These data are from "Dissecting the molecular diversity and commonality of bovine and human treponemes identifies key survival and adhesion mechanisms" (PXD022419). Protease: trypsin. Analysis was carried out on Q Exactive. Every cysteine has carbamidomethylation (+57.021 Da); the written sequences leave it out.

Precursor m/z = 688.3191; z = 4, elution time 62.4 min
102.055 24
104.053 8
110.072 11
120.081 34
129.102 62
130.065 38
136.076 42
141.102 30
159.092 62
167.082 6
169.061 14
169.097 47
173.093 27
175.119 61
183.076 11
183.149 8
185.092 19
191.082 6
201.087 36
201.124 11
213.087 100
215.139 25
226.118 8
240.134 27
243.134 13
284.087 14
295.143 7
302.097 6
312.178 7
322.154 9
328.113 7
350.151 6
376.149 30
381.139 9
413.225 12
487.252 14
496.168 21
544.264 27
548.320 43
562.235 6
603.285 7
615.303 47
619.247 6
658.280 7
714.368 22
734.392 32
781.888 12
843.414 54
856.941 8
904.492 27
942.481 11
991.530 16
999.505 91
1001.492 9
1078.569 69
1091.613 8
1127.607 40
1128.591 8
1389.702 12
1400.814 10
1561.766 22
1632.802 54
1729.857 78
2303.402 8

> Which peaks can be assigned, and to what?
m/z 175.119: y1+
m/z 312.178: y2+
m/z 413.225: y3+
m/z 544.264: y4+
m/z 615.303: y5+
m/z 714.368: y6+
m/z 843.414: y7+
m/z 942.481: y8+
m/z 999.505: y9+
m/z 1127.607: y10+
m/z 1389.702: y12+
m/z 1561.766: y14+
m/z 1632.802: y15+
m/z 1729.857: y16+
m/z 302.097: b3+
m/z 169.061: b2-H2O+
m/z 284.087: b3-H2O+
m/z 381.139: b4-H2O+
m/z 496.168: b5-H2O+
m/z 102.055: a1+
m/z 141.102: int(PA-CO)
m/z 169.097: int(PA)
m/z 173.093: int(AT)
m/z 185.092: int(DP-CO)
m/z 213.087: int(DP)
m/z 240.134: int(PAA)
m/z 322.154: int(YW-CO)
m/z 328.113: int(DPD)
m/z 350.151: int(YW)
m/z 376.149: int(PDY)
m/z 619.247: int(PDYWG)
m/z 104.053: Imm-M
m/z 110.072: Imm-H
m/z 120.081: Imm-F
m/z 136.076: Imm-Y
m/z 159.092: Imm-W

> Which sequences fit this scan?
EGDPDYWGTPAATFDKGVEVAMTHR
Match confidence: 99%
Next best: -